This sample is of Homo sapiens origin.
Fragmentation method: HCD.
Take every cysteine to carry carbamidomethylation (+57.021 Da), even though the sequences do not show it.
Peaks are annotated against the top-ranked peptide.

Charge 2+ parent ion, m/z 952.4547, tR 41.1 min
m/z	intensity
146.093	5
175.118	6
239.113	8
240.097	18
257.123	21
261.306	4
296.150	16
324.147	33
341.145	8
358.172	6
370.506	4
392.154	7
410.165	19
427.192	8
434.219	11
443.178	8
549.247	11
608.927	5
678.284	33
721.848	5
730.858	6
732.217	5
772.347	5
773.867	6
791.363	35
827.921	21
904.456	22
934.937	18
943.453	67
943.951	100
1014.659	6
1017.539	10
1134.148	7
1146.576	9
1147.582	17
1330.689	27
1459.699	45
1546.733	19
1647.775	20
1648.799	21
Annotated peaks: 175.118 y1 | 434.219 y3 | 549.247 y4 | 678.284 y5 | 791.363 y6 | 904.456 y7 | 1017.539 y8 | 1146.576 y9 | 1459.699 y12 | 1546.733 y13 | 773.867 y13^2 | 1647.775 y14 | 257.123 b2 | 358.172 b3 | 721.848 y12-NH3^2 | 239.113 b2-H2O | 240.097 b2-NH3 | 341.145 b3-NH3 | 427.192 b4-H2O | 943.453 p-H2O^2 | 943.951 p-NH3^2 | 443.178 internal PSEE
Candidates:
1) QQTSPSEELLLEDQMR (confidence 99%)
Modified residues: none | Molecular formula: C78H130N22O31S | Theoretical neutral mass: 1902.8993 Da | Error: -2.3 ppm | Bonds covered: 11 of 15 | Source protein: Mucolipin-3 (MCOLN3, Q8TDD5) | Location: 24-39 | Organism: Homo sapiens